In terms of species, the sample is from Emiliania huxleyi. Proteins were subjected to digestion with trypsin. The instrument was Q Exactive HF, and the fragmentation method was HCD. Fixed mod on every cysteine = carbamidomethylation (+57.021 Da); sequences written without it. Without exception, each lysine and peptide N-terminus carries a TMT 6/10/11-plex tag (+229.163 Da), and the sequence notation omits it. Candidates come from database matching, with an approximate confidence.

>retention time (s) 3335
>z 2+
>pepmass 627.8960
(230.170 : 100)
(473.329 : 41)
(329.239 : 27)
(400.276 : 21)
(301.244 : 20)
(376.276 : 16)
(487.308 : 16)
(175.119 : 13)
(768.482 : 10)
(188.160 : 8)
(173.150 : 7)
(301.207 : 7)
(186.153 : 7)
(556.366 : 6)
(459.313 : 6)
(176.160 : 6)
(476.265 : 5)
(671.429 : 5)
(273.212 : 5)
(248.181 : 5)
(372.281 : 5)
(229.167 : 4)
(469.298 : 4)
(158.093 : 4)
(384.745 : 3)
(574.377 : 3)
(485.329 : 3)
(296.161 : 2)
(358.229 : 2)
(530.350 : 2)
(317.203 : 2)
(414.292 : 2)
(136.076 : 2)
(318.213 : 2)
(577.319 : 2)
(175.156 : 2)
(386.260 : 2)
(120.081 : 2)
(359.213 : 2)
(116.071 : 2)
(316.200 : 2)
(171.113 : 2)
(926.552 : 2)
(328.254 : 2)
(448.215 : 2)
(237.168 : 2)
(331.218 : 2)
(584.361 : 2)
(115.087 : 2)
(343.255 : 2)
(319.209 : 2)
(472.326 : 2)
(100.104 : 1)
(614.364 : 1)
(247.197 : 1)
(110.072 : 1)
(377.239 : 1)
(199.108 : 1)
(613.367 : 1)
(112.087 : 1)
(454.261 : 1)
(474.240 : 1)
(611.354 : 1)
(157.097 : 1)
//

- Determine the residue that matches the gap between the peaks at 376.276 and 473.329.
  Spacing 97.053 -> proline (P), residue mass 97.053.

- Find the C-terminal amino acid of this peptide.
  K (lysine).

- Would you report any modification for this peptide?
  No modifications to list.

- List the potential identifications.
  - VASPPTPK (99%)

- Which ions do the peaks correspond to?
  int(PT-CO) 171.113
int(PT) 199.108
whole tag 230.170
int(PPT) 296.161
a1 301.244
b1 329.239
a2 372.281
y1 376.276
y5++ 384.745
b2 400.276
a3 459.313
b3-H2O 469.298
y2 473.329
b3 487.308
y3-H2O 556.366
y3 574.377
b4 584.361
y4 671.429
y5 768.482
y7 926.552

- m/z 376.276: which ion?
  The peak at m/z 376.276 is y1: the last residue (K), charge 1+.